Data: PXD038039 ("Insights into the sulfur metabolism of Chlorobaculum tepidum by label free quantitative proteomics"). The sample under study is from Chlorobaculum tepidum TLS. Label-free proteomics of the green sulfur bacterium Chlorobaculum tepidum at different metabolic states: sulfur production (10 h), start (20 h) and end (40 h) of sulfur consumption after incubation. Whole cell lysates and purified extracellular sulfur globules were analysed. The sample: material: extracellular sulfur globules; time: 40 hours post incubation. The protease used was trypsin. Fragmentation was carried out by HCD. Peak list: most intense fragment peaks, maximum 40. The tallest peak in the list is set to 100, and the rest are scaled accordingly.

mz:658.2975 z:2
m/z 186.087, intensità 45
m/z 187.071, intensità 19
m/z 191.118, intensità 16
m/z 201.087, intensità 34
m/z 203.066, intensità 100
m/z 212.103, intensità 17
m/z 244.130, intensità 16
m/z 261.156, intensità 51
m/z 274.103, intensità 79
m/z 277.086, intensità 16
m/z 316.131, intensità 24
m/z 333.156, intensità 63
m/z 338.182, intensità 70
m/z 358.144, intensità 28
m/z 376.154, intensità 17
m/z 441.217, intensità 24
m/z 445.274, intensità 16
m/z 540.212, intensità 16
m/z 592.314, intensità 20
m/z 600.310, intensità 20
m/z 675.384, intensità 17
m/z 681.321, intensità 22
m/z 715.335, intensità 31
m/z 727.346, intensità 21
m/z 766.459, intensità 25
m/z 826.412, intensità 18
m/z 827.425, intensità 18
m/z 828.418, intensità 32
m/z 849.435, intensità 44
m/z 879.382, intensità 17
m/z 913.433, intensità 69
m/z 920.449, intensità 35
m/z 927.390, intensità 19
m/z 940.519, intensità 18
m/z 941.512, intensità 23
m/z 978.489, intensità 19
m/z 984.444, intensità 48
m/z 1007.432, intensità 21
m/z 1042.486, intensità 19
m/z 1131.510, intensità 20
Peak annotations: b2 (203.066) | y2-NH3 (244.130) | y2 (261.156) | b3 (274.103) | y4 (445.274) | y5 (592.314) | y6-CH4SO (675.384) | y7 (826.412) | y9-CH4SO (978.489) | y9 (1042.486)
Call: SDAESSFM(ox)ALNK, almost certain
Error: +3.2 ppm
Backbone bonds with an ion: 6 of 11
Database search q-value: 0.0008
Protein's organism: Chlorobaculum tepidum
Measured neutral mass: 1314.580 Da
Probable second peptide in the scan: NAFAGESQAFM(ox)K [z=2] - b2 (186.087) | b3 (333.156) | y3 (441.217) | y6 (727.346) | y9 (984.444) | y10 (1131.510)